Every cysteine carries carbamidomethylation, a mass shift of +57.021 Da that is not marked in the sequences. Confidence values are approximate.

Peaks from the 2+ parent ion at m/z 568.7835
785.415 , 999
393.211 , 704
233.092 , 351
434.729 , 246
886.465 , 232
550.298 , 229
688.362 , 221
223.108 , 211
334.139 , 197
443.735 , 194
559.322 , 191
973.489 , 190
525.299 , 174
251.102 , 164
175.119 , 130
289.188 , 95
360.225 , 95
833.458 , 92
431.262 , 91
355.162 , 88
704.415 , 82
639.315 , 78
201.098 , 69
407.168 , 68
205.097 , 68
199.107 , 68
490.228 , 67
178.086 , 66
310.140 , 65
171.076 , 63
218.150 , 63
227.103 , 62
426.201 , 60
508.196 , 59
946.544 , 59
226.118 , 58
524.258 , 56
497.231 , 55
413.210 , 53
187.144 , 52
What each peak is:
m/z 218.150: y2+
m/z 289.188: y3+
m/z 360.225: y4+
m/z 431.262: y5+
m/z 559.322: y6+
m/z 688.362: y7+
m/z 785.415: y8+
m/z 393.211: y8++
m/z 886.465: y9+
m/z 443.735: y9++
m/z 973.489: y10+
m/z 251.102: b2+
m/z 434.729: y9-H2O++
m/z 233.092: b2-H2O+
m/z 334.139: b3-H2O+
m/z 223.108: a2+
m/z 199.107: internal-TP
m/z 227.103: internal-PE
m/z 355.162: internal-PEQ
m/z 426.201: internal-PEQA
Plausible peptides: {"YSTPEQAAAAK": "99%"}
Modifications: none
Monoisotopic mass: 1135.5510 Da
Matched intensity: 73%
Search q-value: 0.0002
Residues the ladder does not order: A10-K11

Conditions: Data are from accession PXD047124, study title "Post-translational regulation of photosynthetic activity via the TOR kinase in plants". Derived from Nicotiana benthamiana. Experimental condition: material: leaf. Cleaved with trypsin. The instrument was Q Exactive, and the fragmentation method was HCD.